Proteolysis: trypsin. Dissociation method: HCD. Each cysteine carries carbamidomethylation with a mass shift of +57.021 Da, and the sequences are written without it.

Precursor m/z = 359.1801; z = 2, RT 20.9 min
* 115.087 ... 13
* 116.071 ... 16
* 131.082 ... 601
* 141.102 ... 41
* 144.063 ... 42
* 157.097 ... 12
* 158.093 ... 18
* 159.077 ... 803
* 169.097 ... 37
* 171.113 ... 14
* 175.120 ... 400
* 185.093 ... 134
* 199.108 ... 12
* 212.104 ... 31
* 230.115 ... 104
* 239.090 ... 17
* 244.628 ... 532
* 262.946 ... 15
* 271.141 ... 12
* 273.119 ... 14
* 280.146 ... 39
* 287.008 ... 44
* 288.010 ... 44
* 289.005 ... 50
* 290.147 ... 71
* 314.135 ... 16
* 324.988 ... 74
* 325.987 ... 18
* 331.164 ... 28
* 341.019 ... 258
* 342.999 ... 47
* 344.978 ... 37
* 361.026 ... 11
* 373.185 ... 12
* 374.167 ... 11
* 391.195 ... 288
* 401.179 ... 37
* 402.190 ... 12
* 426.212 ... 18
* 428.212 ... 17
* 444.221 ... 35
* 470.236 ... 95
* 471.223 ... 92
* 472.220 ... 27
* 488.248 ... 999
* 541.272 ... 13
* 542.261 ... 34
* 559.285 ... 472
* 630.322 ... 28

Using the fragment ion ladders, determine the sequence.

Precursor (2+) at m/z 359.1801: neutral mass 716.346 Da.

y series, read from the C-terminus, starting from water plus a proton (19.018):
y1 175.120: +156.102 = R
y2 290.147: +115.027 = D
y3 391.195: +101.048 = T
y4 488.248: +97.053 = P
y5 559.285: +71.037 = A
y6 630.322: +71.037 = A
Delta (MH+ - last y): 87.03 = S

We read the b series from the N-terminus, starting from a proton (1.007):
b2 159.077: +158.070 = a mass that would fit A + S, or G + T
b3 230.115: +71.038 = A
b5 428.212: +198.097 = a mass that would fit P + T
Difference between MH+ less water and the last b ion: 271.13 = a mass that would fit D + R

matched_peptide = SAAPTDR; calculated_mass = 716.345 Da.

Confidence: near certain
Fragment matches: 131.082 is a2+, 141.102 is int AP-CO, 158.093 is y1-NH3+, 159.077 is b2+, 169.097 is int AP, 171.113 is int PT-CO, 175.120 is y1+, 199.108 is int PT, 212.104 is b3-H2O+, 230.115 is b3+, 244.628 is y4++, 271.141 is y5-H2O++, 273.119 is y2-NH3+, 280.146 is y5++, 290.147 is y2+, 314.135 is int PTD, 373.185 is y3-H2O+, 374.167 is y3-NH3+, 391.195 is y3+, 428.212 is b5+, 470.236 is y4-H2O+, 471.223 is y4-NH3+, 488.248 is y4+, 541.272 is y5-H2O+, 542.261 is y5-NH3+, 559.285 is y5+, 630.322 is y6+